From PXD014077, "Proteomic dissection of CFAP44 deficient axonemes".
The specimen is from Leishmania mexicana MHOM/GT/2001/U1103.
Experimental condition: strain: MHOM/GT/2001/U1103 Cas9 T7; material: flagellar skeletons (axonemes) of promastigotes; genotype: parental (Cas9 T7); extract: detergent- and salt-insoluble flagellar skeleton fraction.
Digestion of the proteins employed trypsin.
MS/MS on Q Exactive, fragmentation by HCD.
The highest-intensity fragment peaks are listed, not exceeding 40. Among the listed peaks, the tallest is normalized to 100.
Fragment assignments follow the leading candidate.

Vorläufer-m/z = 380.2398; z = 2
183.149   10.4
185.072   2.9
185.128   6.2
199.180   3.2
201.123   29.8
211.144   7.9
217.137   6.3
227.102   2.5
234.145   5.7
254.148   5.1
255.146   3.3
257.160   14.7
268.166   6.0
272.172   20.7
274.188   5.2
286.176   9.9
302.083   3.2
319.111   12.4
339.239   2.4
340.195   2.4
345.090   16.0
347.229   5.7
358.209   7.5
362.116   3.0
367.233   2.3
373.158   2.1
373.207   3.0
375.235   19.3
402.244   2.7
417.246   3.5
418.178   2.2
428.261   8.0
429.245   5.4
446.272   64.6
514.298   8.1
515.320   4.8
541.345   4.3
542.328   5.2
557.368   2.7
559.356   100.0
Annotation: y3 (375.235) | y4 (446.272) | y5 (559.356) | b2 (201.123) | y3-NH3 (358.209) | y4-H2O (428.261) | y4-NH3 (429.245) | y5-H2O (541.345) | y5-NH3 (542.328) | b4-H2O (367.233) | IA internal (185.128)
Proposed peptides: {"SIIASIR": 0.90}
Mods: none | Chemical formula: C33H62N10O10 | Calculated monoisotopic mass: 758.4650 Da | Explained intensity: 59% | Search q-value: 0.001 | Protein: Uncharacterized protein (LMXM_08_29_0870, E9ALY7) | Residues: 350-356 | Measured neutral mass: 758.465 Da | Stretches of unproven order: S1-I2, S5-R7